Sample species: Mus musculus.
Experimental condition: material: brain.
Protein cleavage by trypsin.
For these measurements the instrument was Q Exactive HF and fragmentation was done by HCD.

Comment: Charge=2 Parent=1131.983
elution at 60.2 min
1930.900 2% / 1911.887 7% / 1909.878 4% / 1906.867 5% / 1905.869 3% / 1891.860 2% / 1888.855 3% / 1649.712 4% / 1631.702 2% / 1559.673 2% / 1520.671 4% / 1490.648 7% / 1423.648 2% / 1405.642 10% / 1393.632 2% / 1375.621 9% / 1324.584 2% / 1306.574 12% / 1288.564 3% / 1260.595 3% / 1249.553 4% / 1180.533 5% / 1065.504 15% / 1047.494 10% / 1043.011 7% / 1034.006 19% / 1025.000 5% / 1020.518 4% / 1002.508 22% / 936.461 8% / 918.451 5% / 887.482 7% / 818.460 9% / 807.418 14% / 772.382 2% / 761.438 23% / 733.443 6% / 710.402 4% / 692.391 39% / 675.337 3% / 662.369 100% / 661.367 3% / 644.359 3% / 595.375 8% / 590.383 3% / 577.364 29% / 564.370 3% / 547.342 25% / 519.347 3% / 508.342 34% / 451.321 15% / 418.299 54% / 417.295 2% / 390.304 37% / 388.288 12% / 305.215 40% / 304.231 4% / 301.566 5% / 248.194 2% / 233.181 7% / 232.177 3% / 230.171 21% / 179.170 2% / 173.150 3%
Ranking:
* (+304.21)-IEDVGS(+79.97)DEEDDS(+79.97)GK(+304.21) (prob. 0.99)
Modifications: a TMTpro tag on the N-terminus, phosphorylation on S6, phosphorylation on S12 and a TMTpro tag on K14
Matched intensity: 71%
Bonds covered: 8 of 13
Protein match: Heat shock protein HSP 90-beta (Hsp90ab1, P11499)
Position in protein: 250-263
Order not shown by the fragments: S6-D11
Annotation:
m/z 662.369: b3
m/z 418.299: b1
m/z 305.215: tag ion
m/z 692.391: y4-H3PO4
m/z 390.304: a1
m/z 508.342: y2
m/z 577.364: y3-H3PO4
m/z 547.342: b2
m/z 761.438: b4
m/z 1002.508: b7-H3PO4
m/z 451.321: y1
m/z 1065.504: y7-H3PO4
m/z 807.418: y5-H3PO4
m/z 818.460: b5
m/z 1375.621: b10-H3PO4
m/z 936.461: y6-H3PO4
m/z 887.482: b6-H3PO4
m/z 1490.648: b11-H3PO4
m/z 733.443: a4
m/z 1180.533: y8-H3PO4
m/z 1260.595: b9-H3PO4
m/z 644.359: b3-H2O
m/z 519.347: a2
m/z 675.337: y3